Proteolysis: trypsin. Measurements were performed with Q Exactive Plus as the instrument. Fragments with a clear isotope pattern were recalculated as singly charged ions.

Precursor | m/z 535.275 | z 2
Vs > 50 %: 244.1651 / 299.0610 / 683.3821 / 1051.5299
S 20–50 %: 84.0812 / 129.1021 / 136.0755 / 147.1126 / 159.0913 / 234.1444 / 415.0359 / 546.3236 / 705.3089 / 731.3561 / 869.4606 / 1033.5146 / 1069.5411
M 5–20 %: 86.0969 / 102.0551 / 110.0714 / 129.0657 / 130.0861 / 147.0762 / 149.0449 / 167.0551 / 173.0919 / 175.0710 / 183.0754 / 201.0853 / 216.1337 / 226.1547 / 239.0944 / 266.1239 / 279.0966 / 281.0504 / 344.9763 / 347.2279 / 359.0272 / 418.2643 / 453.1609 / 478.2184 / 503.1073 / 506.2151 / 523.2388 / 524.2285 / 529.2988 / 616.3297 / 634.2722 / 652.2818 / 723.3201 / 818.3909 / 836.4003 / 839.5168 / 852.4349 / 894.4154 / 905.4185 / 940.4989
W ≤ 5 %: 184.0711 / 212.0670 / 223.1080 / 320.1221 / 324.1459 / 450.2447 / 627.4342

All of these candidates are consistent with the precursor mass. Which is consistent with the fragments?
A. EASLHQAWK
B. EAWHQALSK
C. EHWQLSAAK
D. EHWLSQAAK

B

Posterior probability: 0.99
Labelled peaks:
y1+: 147.1126
y2+: 234.1444
y3+: 347.2279
y4+: 418.2643
y5+: 546.3236
y6+: 683.3821
y7+: 869.4606
y8+: 940.4989
b2+: 201.0853
b4+: 524.2285
b5+: 652.2818
b6+: 723.3201
b7+: 836.4003
y1-H2O+: 129.1021
y1-NH3+: 130.0861
y2-H2O+: 216.1337
y5-NH3+: 529.2988
y7-NH3+: 852.4349
b2-H2O+: 183.0754
b4-H2O+: 506.2151
b5-H2O+: 634.2722
b6-H2O+: 705.3089
b7-H2O+: 818.3909
b8-H2O+: 905.4185
a1+: 102.0551
a2+: 173.0919
precursor+: 1069.5411
HQ internal: 266.1239
WH internal: 324.1459
HQAL internal: 450.2447
AWHQ internal: 523.2388
immonium K-NH3: 84.0812
immonium L/I: 86.0969
immonium H: 110.0714
immonium W: 159.0913